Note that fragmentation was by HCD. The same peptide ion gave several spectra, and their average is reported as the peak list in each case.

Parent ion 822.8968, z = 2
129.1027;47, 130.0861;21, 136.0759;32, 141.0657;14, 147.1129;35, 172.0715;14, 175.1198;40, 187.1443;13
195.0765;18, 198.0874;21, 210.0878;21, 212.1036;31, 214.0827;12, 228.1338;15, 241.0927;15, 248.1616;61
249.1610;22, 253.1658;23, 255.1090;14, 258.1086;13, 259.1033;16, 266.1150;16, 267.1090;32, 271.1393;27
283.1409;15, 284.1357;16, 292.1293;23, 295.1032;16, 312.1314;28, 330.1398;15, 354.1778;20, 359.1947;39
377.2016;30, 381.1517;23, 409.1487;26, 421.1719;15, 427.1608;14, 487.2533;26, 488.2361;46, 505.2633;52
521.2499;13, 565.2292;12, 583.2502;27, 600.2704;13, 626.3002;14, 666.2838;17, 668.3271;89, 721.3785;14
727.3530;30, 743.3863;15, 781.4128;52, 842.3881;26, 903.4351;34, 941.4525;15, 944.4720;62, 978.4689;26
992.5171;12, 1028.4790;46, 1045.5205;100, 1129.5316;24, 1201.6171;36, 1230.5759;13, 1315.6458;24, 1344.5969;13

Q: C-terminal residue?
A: Lysine (K)

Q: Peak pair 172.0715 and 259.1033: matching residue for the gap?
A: The distance between the peaks is 87.0318, which fits the residue mass of serine (S), 87.0320.

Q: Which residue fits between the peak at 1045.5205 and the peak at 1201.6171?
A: The residue matching the gap of 156.0966 is lysine (K) with formylation, residue mass 156.0899.

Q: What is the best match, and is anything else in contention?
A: GGGSANK(fo)TYLYQETK
Assignment confidence: near certain

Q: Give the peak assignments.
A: 129.1027 is y1-H2O; 130.0861 is y1-NH3; 136.0759 is imm Y; 147.1129 is y1; 172.0715 is b3; 241.0927 is b4-H2O; 248.1616 is y2; 249.1610 is y2 M+1; 258.1086 is internal QE; 259.1033 is b4; 271.1393 is internal NK(fo); 292.1293 is b7-NH3^2; 312.1314 is b5-H2O; 330.1398 is b5; 359.1947 is y3-H2O; 377.2016 is y3; 421.1719 is internal YQE; 427.1608 is b6-NH3; 487.2533 is y4-H2O; 488.2361 is y4-NH3; 505.2633 is y4; 583.2502 is b7-NH3; 600.2704 is b7; 668.3271 is y5; 781.4128 is y6; 944.4720 is y7; 1028.4790 is y8-NH3; 1045.5205 is y8; 1201.6171 is y9; 1315.6458 is y10

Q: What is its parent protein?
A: Fumarate hydratase class I, aerobic (fumA, P0AC33), residues 186 to 200; number of other genes with the same peptide: 1.